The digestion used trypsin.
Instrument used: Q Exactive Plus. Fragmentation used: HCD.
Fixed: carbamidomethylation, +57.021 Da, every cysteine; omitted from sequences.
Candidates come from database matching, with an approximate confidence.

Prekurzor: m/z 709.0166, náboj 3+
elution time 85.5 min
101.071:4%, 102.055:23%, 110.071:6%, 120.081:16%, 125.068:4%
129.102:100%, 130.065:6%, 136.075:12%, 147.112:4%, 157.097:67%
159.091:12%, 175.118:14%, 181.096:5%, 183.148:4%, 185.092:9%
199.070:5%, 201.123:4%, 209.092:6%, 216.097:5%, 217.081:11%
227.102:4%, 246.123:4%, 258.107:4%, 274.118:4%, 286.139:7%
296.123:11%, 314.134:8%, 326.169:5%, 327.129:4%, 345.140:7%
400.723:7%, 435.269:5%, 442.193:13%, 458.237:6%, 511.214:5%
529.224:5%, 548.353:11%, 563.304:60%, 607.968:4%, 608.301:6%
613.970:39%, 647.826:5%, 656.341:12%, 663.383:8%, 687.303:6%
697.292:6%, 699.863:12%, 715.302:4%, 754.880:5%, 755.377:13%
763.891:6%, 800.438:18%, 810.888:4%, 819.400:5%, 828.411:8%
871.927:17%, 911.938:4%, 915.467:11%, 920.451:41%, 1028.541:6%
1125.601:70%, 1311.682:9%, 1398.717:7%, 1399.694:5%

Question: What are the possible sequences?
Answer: GVEPSEQSWPLDHDLFLR
How sure: 0.99
Alternatives: -

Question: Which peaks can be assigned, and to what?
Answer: 129.102 a2, 1125.601 y9, 157.097 b2, 563.304 y9²⁺, 920.451 y15²⁺, 613.970 y15³⁺, 102.055 imm E, 800.438 y6, 871.927 y14²⁺, 120.081 imm F, 175.118 y1, 755.377 y12-NH3²⁺, 442.193 int(PSEQ), 159.091 imm W, 699.863 y11²⁺, 656.341 y10²⁺, 296.123 int(EPS-H2O), 548.353 y4, 217.081 int(SE), 915.467 y7, 185.092 int(PS), 1311.682 y10, 663.383 y5, 314.134 int(EPS), 828.411 y13²⁺, 286.139 b3, 400.723 y6²⁺, 1398.717 y11, 345.140 int(SEQ), 110.071 imm H, 209.092 int(EP-H2O), 763.891 y12²⁺, 458.237 y7²⁺, 1028.541 y8, 326.169 int(VEP), 754.880 y12-H2O²⁺, 647.826 y10-NH3²⁺, 216.097 int(QS), 199.070 int(SE-H2O), 819.400 y13-H2O²⁺, 435.269 y3, 529.224 int(PSEQS), 274.118 int(SW), 911.938 y15-NH3²⁺, 101.071 imm Q, 327.129 int(SEQ-H2O), 227.102 int(EP), 258.107 int(EQ), 246.123 int(SW-CO), 715.302 int(PSEQSW)